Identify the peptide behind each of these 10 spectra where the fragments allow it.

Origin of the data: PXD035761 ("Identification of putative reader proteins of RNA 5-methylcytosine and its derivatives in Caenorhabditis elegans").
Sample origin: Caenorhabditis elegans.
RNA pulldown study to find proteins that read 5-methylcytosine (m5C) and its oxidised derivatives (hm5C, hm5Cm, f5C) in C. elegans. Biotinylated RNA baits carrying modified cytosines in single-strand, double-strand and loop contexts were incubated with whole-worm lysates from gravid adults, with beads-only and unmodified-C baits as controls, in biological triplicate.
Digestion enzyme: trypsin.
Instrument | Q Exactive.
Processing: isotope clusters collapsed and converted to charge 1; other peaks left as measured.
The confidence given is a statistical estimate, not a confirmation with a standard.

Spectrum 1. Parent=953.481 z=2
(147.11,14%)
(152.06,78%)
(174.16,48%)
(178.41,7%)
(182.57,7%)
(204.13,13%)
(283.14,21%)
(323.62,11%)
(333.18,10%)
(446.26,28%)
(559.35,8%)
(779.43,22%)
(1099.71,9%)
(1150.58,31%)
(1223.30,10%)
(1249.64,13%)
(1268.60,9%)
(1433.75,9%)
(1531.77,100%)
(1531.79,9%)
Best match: ISSSPGQVGQAN[Deamidated]GYILEGK, probability 0.95
Assignments: y(1) (147.11), y(2) (204.13), internal PGQ (283.14), y(3) (333.18), y(4) (446.26), y(7) (779.43), y(11) (1150.58), y(12) (1249.64), y(15) (1531.77)

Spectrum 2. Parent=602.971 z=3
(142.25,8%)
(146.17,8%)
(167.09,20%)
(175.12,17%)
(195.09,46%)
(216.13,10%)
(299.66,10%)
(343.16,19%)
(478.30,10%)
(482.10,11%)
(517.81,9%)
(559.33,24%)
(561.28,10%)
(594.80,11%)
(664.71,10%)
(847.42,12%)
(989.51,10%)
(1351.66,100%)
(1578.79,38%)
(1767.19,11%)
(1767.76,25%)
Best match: IDNLSYQTTPN[Deamidated]DLRR, probability 0.75; alternatively IDNLSYQ[Deamidated]TTPNDLRR, probability 0.05
Positional isomers that this scan does not fully resolve.
Assignments under the best match: y(1) (175.12), b(3) (343.16), y(4) (559.33), y(14)^2 (847.42), y(11) (1351.66), y(13) (1578.79)

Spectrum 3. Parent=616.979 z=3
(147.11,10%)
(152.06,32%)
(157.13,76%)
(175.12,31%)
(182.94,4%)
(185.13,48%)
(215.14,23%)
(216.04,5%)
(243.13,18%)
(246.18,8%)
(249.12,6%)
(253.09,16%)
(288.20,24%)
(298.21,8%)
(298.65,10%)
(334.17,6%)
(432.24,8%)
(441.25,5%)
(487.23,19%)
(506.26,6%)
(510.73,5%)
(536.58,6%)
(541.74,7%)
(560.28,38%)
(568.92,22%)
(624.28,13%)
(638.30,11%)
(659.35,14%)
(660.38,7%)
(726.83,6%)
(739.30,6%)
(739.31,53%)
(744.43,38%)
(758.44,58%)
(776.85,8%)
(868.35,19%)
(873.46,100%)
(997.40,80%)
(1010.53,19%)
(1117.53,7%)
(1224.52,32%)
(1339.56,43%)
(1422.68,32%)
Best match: ALLEFGTDEEP[Oxidation]AKGEVK, probability 0.75
Assignments: y(1) (147.11), a(2) (157.13), b(2) (185.13), y(2) (246.18), b(3) (298.21), y(4) (432.24), y(12)^2 (638.30), y(7) (744.43), y(8) (873.46), y(10) (1117.53), y(13) (1422.68)

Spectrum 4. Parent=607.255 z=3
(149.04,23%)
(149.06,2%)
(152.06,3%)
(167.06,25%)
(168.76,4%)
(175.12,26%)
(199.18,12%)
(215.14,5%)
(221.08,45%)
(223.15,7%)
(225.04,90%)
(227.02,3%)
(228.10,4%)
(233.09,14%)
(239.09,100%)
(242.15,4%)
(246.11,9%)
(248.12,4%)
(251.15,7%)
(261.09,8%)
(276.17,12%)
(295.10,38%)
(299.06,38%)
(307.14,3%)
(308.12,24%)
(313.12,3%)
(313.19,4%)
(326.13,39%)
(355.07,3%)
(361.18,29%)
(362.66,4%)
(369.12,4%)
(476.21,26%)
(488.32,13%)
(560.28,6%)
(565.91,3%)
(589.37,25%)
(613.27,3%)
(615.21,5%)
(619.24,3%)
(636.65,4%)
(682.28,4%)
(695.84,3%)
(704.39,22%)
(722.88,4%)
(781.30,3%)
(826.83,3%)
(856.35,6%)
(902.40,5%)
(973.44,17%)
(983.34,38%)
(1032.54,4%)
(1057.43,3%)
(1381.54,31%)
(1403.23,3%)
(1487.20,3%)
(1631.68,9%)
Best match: GMHIGSYSMDQHN[Deamidated]GER, probability 0.99
Assignments: y(1) (175.12), y(5)^2 (307.14), b(3)-18 (308.12), b(3) (326.13), y(3) (361.18), y(6)-17^2 (362.66), y(4) (476.21), y(5) (613.27), y(10)^2 (619.24), y(12)-18^2 (682.28), y(7) (856.35), y(12) (1381.54), y(14) (1631.68)

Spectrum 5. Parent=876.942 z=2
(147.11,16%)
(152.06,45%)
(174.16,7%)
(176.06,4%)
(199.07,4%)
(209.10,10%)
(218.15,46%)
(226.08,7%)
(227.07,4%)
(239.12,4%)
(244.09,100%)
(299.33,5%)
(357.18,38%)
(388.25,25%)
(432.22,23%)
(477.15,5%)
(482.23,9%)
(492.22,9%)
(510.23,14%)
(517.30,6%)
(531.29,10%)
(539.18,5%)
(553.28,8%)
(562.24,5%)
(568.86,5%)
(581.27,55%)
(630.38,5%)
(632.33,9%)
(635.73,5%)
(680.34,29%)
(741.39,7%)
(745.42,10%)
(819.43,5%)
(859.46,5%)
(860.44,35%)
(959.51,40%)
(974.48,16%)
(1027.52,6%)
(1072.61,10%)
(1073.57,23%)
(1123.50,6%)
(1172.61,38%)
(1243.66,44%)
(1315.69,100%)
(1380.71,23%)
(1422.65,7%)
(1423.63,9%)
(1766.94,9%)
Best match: N[Deamidated]GVTHAVVDNDLEGIAK, probability 0.98
Assignments: y(1) (147.11), internal HA (209.10), y(2) (218.15), internal TH (239.12), y(4) (388.25), a(5) (482.23), b(5)-18 (492.22), b(5) (510.23), y(5) (517.30), a(6) (553.28), b(6) (581.27), y(6) (630.38), b(7) (680.34), y(14)^2 (741.39), y(7) (745.42), y(16)^2 (819.43), y(8) (859.46), y(9) (974.48), y(10) (1073.57), b(11) (1123.50), y(11) (1172.61), y(12) (1243.66), y(13) (1380.71), b(14) (1422.65)

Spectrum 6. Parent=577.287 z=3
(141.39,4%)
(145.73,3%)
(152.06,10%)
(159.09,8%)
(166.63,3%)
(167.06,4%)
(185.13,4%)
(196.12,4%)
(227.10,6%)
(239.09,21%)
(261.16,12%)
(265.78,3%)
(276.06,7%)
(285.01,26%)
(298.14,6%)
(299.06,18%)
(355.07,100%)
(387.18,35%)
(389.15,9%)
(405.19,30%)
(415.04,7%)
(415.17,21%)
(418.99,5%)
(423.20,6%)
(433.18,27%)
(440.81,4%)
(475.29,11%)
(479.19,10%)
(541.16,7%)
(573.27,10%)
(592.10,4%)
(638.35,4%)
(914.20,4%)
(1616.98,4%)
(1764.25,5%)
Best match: DC[Carbamidomethyl]LLALENYYTLNK, probability 0.90
Assignments: y(2) (261.16), b(2) (276.06), b(3) (389.15), y(4) (475.29), b(5) (573.27), y(5) (638.35)

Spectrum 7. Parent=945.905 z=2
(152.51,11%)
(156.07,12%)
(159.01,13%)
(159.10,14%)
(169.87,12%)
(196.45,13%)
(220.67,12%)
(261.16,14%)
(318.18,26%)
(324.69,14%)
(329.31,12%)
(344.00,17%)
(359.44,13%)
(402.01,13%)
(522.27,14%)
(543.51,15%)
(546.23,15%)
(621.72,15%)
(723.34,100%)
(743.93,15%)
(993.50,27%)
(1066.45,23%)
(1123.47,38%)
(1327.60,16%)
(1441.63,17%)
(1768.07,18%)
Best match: TGFGSGGGFGGGNN[Deamidated]GGSGFGGGK, probability 0.85
Assignments: y(3) (261.16), y(4) (318.18), y(6) (522.27), b(7)-18 (546.23), y(9) (723.34), y(13) (1066.45), y(14) (1123.47), y(18) (1441.63)

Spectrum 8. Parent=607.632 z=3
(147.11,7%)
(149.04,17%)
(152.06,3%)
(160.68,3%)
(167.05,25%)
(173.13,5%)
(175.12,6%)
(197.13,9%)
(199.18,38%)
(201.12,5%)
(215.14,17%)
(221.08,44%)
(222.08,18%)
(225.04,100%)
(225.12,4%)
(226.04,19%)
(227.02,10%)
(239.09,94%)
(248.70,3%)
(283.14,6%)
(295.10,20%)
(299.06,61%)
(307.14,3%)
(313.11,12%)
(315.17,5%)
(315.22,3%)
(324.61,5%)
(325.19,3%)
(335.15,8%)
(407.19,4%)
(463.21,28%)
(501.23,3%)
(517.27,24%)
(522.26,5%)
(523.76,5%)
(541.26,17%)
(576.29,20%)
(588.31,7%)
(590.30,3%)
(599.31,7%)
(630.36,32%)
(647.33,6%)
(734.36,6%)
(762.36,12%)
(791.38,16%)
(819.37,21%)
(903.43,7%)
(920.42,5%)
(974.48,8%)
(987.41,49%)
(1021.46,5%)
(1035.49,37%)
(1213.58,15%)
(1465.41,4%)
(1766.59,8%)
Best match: LSQETIQTTGS[Formyl]AIQC[Carbamidomethyl]R, probability 0.70; alternatively LSQETIQTT[Formyl]GSAIQC[Carbamidomethyl]R, probability 0.20
Positional isomers that this scan does not fully resolve.
Assignments under the best match: a(2) (173.13), y(1) (175.12), b(2) (201.12), y(2) (335.15), y(3) (463.21), b(5)-18 (541.26), y(4) (576.29), y(5) (647.33), y(6) (762.36), y(7) (819.37), y(8) (920.42)

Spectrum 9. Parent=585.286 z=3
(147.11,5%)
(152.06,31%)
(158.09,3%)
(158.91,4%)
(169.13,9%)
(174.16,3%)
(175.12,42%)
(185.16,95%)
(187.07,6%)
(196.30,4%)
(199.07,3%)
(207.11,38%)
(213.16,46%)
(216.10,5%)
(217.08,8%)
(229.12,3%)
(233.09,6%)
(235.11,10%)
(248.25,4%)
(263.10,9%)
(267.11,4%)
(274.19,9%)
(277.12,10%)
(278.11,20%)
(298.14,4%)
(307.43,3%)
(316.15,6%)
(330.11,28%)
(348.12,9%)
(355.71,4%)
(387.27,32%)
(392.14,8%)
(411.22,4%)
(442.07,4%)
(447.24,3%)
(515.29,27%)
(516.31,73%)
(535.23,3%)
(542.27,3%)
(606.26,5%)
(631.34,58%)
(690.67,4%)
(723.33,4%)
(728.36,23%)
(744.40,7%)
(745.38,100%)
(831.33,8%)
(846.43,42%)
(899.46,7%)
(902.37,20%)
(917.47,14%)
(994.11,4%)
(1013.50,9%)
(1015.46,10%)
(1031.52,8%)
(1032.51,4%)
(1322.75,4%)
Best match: IVDTMYNATNN[Deamidated]ELVR, probability 0.99
Assignments: y(1)-17 (158.09), y(1) (175.12), a(2) (185.16), internal DT-18 (199.07), b(2) (213.16), internal TN (216.10), internal DT (217.08), internal TM (233.09), y(2) (274.19), internal YN (278.11), internal VDT-18 (298.14), internal VDT (316.15), internal DTM-18 (330.11), internal DTM (348.12), y(3) (387.27), b(4)-18 (411.22), y(4) (516.31), b(5)-18 (542.27), y(5) (631.34), b(6) (723.33), y(6)-17 (728.36), y(6) (745.38), y(7) (846.43), y(8)-18 (899.46), y(8) (917.47), y(9)-18 (1013.50), y(9) (1031.52)

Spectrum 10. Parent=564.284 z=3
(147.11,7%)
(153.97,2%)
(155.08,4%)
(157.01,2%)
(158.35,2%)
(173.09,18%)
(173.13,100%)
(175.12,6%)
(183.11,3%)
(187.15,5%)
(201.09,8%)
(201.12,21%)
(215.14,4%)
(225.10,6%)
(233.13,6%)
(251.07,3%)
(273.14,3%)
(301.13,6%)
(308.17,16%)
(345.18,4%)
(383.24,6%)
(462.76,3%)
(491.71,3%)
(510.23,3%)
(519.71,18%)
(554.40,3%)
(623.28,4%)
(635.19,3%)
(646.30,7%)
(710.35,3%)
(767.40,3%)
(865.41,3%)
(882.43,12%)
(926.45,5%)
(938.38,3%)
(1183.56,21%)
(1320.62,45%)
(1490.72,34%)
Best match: TVAVHSDVDSN[Ammonia-loss]SLHVK, probability 0.70
Assignments: y(1) (147.11), a(2) (173.13), b(2)-18 (183.11), b(2) (201.12), internal HS (225.10), internal AVH (308.17), y(3) (383.24), b(13)-17^2 (646.30), b(7) (710.35), y(7) (767.40), y(8)-17 (865.41), y(8) (882.43), y(11) (1183.56), y(12) (1320.62), y(14) (1490.72)